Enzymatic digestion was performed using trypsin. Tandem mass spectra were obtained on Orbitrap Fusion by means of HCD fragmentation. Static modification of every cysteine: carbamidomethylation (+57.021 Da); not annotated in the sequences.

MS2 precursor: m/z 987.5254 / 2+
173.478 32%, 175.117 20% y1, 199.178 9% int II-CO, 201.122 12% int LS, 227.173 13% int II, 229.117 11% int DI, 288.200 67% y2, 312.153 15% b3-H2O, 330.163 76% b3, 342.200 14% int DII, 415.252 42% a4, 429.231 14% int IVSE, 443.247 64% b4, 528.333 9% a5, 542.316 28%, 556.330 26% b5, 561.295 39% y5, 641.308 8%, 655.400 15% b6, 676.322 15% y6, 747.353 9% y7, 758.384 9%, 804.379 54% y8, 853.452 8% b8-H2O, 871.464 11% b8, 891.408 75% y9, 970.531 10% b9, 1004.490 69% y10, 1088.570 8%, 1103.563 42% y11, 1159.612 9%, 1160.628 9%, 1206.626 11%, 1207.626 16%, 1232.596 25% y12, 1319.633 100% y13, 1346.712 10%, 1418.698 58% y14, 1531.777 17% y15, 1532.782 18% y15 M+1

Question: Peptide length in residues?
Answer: Its length is 19 residues.

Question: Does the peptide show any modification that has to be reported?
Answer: None.

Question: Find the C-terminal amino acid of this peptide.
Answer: Arginine, R.

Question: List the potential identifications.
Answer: LTDIIVSEVLSGADGTDIR
Certainty: confident, 99%

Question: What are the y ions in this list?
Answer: y1, y2, y5, y6, y7, y8, y9, y10, y11, y12, y13, y14 and y15.

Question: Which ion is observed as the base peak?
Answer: At m/z 1319.633: y13, corresponding to the last 13 residues (SEVLSGADGTDIR), charge 1+.

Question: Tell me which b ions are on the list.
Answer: b3, b4, b5, b6, b8 and b9.